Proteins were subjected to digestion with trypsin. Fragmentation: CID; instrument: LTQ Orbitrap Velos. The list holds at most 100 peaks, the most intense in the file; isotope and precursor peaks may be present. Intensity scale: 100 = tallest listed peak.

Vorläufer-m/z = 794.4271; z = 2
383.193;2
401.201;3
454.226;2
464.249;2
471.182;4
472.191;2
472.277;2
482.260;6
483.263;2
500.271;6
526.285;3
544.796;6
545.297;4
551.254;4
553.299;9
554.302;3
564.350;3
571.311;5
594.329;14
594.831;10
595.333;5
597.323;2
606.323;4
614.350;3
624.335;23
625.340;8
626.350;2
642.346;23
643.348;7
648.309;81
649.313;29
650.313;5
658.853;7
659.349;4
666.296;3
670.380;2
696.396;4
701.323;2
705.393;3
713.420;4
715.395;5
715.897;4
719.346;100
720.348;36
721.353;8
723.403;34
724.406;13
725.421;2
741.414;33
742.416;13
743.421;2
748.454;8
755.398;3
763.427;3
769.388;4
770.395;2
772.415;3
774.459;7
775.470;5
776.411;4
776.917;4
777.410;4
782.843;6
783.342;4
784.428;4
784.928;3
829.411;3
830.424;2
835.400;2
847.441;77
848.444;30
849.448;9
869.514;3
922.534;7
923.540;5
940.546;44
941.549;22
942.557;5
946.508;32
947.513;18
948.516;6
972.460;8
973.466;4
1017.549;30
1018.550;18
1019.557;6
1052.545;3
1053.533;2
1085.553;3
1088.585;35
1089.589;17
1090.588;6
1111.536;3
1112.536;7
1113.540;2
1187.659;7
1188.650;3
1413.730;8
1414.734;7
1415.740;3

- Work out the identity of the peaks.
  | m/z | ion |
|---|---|
| 383.193 | b4-H2O |
| 401.201 | b4 |
| 472.277 | a5 |
| 482.260 | b5-H2O |
| 483.263 | b5-H2O isotope |
| 500.271 | b5 |
| 544.796 | y11 2+ |
| 545.297 | y11 2+ isotope |
| 551.254 | y5 |
| 553.299 | b6-H2O |
| 554.302 | b6-H2O isotope |
| 571.311 | b6 |
| 594.329 | y12 2+ |
| 594.831 | y12 2+ isotope |
| 595.333 | y12 2+ 2nd isotope |
| 614.350 | a7 |
| 624.335 | b7-H2O |
| 625.340 | b7-H2O isotope |
| 642.346 | b7 |
| 643.348 | b7 isotope |
| 648.309 | y6 |
| 649.313 | y6 isotope |
| 650.313 | y6 2nd isotope |
| 658.853 | y13 2+ |
| 659.349 | y13 2+ isotope |
| 713.420 | a8 |
| 715.395 | y14 2+ |
| 715.897 | y14 2+ isotope |
| 719.346 | y7 |
| 720.348 | y7 isotope |
| 721.353 | y7 2nd isotope |
| 723.403 | b8-H2O |
| 724.406 | b8-H2O isotope |
| 741.414 | b8 |
| 742.416 | b8 isotope |
| 743.421 | b8 2nd isotope |
| 847.441 | y8 |
| 848.444 | y8 isotope |
| 849.448 | y8 2nd isotope |
| 869.514 | b9 |
| 922.534 | b10-H2O |
| 923.540 | b10-H2O isotope |
| 940.546 | b10 |
| 941.549 | b10 isotope |
| 942.557 | b10 2nd isotope |
| 946.508 | y9 |
| 947.513 | y9 isotope |
| 948.516 | y9 2nd isotope |
| 1017.549 | y10 |
| 1018.550 | y10 isotope |
| 1019.557 | y10 2nd isotope |
| 1088.585 | y11 |
| 1089.589 | y11 isotope |
| 1090.588 | y11 2nd isotope |
| 1187.659 | y12 |
| 1413.730 | b15 |
| 1414.734 | b15 isotope |
| 1415.740 | b15 2nd isotope |

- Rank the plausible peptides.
  #1 GTLQ[Deamidated]VAAVKAPGFGDR	0.99

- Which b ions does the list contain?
  b4, b5, b6, b7, b8, b9, b10 and b15.

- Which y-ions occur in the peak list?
  y5, y6, y7, y8, y9, y10, y11, y12, y13 and y14.

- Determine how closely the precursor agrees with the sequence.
  Theoretical m/z 794.4281; mass error -1.3 ppm.

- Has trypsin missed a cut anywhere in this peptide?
  Missed cleavages: 1; C-terminal to K9.